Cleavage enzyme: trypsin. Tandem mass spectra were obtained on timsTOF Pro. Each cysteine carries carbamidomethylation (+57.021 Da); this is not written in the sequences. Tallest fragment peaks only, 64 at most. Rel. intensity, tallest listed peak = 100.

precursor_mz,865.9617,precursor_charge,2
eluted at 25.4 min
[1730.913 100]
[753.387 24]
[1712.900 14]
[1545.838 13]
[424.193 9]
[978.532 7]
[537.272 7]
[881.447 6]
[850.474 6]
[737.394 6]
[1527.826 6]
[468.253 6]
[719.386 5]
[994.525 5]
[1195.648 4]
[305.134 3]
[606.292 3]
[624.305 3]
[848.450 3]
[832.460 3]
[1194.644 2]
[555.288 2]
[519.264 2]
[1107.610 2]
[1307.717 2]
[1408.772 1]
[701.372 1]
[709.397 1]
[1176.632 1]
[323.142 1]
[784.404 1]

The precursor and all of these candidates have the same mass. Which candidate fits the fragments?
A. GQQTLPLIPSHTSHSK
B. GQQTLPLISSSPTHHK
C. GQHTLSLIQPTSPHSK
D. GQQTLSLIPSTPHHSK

It's C: GQHTLSLIQPTSPHSK. Count of matched b and y ions: 2 for A, 2 for B, 18 for C and 2 for D.

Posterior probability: 99%
Interpreted peaks: 1730.913 is precursor, 753.387 is y7, 1545.838 is y14, 424.193 is b4, 978.532 is b9, 537.272 is b5, 881.447 is y8, 850.474 is b8, 737.394 is b7, 1527.826 is y14-18, 468.253 is y4, 719.386 is b7-18, 994.525 is y9, 305.134 is b3-18, 606.292 is b6-18, 624.305 is b6, 832.460 is b8-18, 1194.644 is y11, 555.288 is y5, 519.264 is b5-18, 1107.610 is y10, 1307.717 is y12, 1408.772 is y13, 709.397 is a7, 1176.632 is b11, 323.142 is b3, 784.404 is b15-17^2+